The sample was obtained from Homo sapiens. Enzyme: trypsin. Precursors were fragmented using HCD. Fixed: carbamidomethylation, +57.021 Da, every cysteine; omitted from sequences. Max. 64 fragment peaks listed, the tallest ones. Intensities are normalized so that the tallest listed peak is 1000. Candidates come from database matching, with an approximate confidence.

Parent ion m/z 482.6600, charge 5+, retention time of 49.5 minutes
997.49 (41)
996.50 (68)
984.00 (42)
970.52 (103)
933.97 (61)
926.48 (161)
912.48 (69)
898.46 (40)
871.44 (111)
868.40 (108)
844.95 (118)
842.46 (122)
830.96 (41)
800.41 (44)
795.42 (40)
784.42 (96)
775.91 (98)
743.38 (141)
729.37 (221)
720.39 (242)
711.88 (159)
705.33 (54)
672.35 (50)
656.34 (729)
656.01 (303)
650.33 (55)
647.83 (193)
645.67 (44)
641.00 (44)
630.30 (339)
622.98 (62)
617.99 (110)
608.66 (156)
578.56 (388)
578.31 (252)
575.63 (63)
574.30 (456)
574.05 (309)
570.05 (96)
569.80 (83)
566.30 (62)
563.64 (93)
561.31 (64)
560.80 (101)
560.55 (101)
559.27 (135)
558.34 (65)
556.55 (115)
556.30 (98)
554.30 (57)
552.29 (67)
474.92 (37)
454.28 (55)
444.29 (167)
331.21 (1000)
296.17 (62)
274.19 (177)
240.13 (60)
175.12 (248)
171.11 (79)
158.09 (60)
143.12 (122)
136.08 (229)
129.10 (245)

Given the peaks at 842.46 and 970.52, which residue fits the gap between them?
Gap 128.06: glutamine (Q), residue mass 128.06.

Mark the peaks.
175.12: y1 +R; 274.19: y2 +V; 331.21: y3 +G; 444.29: y4 +L; 558.34: y5 +N; 656.34: y11²⁺; 720.39: y12²⁺ +K; 784.42: y13²⁺ +Q; 171.11: b2 +VA; 729.37: b6; 842.46: b7 +I; 970.52: b8 +Q; 844.95: b14²⁺; 563.64: b14³⁺; 926.48: b15²⁺ +Y; 617.99: b15³⁺; 656.01: b16³⁺ +N; 158.09: y1-NH3; 566.30: y10-NH3²⁺; 647.83: y11-NH3²⁺; 711.88: y12-NH3²⁺; 775.91: y13-NH3²⁺; 143.12: a2; 559.27: internal-TRWD; 136.08: Imm-Y

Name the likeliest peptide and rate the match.
1. VATRWDIQKYAREAYNLGVR 90%

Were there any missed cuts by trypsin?
Missed after R4, K9 and R12; count 3.

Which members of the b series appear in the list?
b2, b6, b7, b8, b14, b15 and b16.

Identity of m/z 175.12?
The m/z 175.12 peak is y1, meaning the last residue (R), charge 1+.